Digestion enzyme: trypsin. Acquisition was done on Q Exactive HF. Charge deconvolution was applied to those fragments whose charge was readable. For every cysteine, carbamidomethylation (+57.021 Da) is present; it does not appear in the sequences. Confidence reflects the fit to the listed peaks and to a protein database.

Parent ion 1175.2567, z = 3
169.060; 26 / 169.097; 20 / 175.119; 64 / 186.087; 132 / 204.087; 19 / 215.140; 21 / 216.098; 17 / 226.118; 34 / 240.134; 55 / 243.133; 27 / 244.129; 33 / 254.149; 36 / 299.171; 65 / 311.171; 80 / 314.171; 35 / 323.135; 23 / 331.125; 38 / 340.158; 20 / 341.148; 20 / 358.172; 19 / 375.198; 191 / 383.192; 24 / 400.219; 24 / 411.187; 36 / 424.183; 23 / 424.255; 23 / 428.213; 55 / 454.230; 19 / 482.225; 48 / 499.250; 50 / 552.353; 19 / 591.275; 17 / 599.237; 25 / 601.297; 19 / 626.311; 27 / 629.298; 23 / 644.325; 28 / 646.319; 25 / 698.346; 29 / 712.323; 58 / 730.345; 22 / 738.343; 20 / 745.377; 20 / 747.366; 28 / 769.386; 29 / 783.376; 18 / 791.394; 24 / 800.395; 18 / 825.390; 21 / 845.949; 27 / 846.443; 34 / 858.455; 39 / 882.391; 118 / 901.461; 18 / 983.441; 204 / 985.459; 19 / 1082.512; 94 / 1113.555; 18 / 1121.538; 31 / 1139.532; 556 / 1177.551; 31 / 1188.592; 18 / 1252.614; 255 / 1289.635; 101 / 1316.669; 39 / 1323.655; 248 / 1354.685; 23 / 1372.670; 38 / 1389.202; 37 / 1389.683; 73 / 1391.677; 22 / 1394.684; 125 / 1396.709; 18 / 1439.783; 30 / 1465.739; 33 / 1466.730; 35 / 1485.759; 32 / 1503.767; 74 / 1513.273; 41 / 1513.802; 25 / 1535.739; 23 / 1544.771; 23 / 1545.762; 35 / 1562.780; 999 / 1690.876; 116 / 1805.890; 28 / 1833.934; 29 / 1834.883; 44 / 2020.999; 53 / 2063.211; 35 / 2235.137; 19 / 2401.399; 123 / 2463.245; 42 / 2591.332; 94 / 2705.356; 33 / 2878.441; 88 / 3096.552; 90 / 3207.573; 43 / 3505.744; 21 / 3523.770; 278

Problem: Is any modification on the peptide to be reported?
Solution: No, none to report.

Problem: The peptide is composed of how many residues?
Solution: Its length is 34 residues.

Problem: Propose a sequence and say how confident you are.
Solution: ANLEAFTADKDITITNDKPAAAIGVTGSFTDAER - confident

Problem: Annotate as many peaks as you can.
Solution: 169.060: b2-NH3, 169.097: internal-PA, 175.119: y1, 186.087: b2, 215.140: internal-IT, 216.098: internal-TN, 240.134: internal-PAA, 243.133: internal-LE, 244.129: internal-DK, 299.171: b3, 311.171: internal-PAAA, 314.171: internal-LEA, 331.125: internal-TND, 358.172: y3-NH3, 375.198: y3, 400.219: a4, 411.187: b4-NH3, 424.255: internal-PAAAI, 428.213: b4, 482.225: b5-NH3, 499.250: b5, 591.275: y5, 629.298: b6-NH3, 646.319: b6, 730.345: b7-NH3, 738.343: y6, 747.366: b7, 800.395: b8-H2O, 845.949: y17^2, 846.443: y17^2 M+1, 882.391: y8, 983.441: y9, 1082.512: y10, 1139.532: y11, 1252.614: y12, 1289.635: b12, 1323.655: y13, 1372.670: b13-H2O, 1389.202: y27^2, 1394.684: y14, 1465.739: y15, 1466.730: y15 M+1, 1485.759: b14-H2O, 1503.767: b14, 1544.771: y16-H2O, 1545.762: y16-NH3, 1562.780: y16, 1690.876: y17, 1805.890: y18, 2020.999: y20, 2235.137: y22, 2463.245: y24, 2591.332: y25, 2878.441: y28, 3096.552: y30, 3207.573: y31-H2O, 3523.770: prec